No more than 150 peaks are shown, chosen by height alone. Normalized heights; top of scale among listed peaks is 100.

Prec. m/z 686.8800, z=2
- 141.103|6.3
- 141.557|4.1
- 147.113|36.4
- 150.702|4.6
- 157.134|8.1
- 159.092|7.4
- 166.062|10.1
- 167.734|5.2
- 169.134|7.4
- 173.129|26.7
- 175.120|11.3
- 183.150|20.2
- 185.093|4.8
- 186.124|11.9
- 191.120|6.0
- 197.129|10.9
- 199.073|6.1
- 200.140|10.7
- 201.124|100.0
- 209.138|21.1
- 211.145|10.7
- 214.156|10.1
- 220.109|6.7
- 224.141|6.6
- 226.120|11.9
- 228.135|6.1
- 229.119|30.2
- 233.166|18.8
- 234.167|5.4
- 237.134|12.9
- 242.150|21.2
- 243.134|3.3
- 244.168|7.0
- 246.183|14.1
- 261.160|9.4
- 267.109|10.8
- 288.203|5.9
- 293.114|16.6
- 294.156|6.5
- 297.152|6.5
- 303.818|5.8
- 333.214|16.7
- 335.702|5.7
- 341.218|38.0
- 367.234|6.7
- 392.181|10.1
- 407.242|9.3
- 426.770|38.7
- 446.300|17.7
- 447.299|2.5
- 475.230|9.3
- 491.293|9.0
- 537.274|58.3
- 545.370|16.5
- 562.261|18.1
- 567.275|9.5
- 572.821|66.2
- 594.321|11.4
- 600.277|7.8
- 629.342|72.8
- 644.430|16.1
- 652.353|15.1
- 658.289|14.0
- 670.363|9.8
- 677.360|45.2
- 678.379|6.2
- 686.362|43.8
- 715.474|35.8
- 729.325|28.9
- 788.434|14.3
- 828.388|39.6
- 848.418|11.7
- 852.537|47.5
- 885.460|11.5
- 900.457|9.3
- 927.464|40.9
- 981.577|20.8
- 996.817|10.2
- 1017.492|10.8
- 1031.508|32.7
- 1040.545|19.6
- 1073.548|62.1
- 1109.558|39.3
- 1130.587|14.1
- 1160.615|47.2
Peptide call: DIYEHAVVLSVK (prob. 99%)
Modifications: none
Mass error: +4.1 ppm
Backbone bonds with an ion: 10 of 11
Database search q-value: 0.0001
Observed mass: 1371.745 Da
Residues the ladder does not order: D1-I2
Peak assignments: y(1) 147.113 | a(2) 201.124 | b(2) 229.119 | y(2) 246.183 | int. EH 267.109 | int. YE 293.114 | y(3) 333.214 | b(3) 392.181 | int. HAVV 407.242 | y(8)^2 426.770 | y(4) 446.300 | y(4) isotope 447.299 | y(9)^2 491.293 | y(5) 545.370 | y(10)^2 572.821 | y(6) 644.430 | b(5) 658.289 | y(7) 715.474 | b(6) 729.325 | b(7) 828.388 | y(8) 852.537 | b(8) 927.464 | y(9) 981.577 | b(9) 1040.545 | b(10)-18 1109.558

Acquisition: The sample was prepared from Arabidopsis thaliana. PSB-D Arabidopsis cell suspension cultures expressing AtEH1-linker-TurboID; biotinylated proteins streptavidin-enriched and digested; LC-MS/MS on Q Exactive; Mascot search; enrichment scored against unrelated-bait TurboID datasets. Sample details: strain: PSB-D; material: cell suspension culture. The digest was prepared with trypsin. The instrument was Q Exactive.